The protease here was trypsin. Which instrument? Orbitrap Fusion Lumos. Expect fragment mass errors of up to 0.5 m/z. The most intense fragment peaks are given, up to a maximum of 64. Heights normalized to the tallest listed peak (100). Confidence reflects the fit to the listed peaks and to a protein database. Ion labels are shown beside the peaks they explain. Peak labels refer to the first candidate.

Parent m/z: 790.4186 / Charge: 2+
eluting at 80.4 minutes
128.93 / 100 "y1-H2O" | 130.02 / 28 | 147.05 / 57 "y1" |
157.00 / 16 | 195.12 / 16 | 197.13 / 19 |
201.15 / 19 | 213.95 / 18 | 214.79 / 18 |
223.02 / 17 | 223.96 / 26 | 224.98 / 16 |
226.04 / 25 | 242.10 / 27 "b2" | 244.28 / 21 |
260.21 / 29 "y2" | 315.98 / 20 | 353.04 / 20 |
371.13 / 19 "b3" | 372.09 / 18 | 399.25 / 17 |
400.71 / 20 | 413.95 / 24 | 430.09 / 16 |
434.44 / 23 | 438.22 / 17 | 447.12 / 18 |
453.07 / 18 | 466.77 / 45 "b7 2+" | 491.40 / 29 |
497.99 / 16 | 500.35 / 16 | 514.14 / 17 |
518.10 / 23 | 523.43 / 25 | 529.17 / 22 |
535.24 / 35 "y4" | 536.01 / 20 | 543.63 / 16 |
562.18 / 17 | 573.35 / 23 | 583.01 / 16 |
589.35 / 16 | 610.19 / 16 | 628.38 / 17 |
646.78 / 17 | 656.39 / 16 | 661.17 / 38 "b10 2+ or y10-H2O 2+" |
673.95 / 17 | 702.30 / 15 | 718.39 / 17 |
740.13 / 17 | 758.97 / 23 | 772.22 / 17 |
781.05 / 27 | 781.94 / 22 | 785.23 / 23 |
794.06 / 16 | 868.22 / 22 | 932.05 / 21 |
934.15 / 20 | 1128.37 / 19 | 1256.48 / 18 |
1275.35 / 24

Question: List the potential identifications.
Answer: KLENM(ox)YHLFQLK, probability 0.99

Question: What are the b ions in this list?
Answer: b2, b3 and b7.

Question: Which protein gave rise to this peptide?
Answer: Spectrin beta chain, erythrocytic (SPTB, P11277), residues 1685 to 1696.

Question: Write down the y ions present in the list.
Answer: y1, y2 and y4.